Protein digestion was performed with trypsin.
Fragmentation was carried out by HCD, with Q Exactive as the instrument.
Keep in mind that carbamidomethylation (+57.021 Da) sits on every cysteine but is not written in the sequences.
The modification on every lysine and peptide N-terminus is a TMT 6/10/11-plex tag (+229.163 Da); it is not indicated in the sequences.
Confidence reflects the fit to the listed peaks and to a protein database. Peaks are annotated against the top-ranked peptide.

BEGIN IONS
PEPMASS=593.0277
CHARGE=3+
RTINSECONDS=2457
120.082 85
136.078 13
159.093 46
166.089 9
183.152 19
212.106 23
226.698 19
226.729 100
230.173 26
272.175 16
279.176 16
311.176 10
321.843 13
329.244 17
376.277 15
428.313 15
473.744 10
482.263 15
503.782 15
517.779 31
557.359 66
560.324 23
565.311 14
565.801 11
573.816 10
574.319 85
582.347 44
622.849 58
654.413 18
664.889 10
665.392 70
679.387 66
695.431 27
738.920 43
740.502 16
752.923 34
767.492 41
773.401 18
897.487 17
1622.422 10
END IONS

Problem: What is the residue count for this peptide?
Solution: Residue count: 14.

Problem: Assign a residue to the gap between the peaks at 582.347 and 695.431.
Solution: The two peaks differ by 113.084; this matches leucine or isoleucine (L/I), residue mass 113.084.

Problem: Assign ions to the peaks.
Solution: y2 (272.175), y5 (582.347), y6 (695.431), y8 (897.487), b1 (329.244), b2 (428.313), b3 (557.359), b4 (654.413), b5 (767.492), y5-NH3 (565.311), PNV internal (311.176), cleaved tag (230.173)

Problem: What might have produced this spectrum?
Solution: VVEPLLSDLPNVPR
Probability correct: 99%

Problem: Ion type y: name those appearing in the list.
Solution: y2, y5, y6 and y8.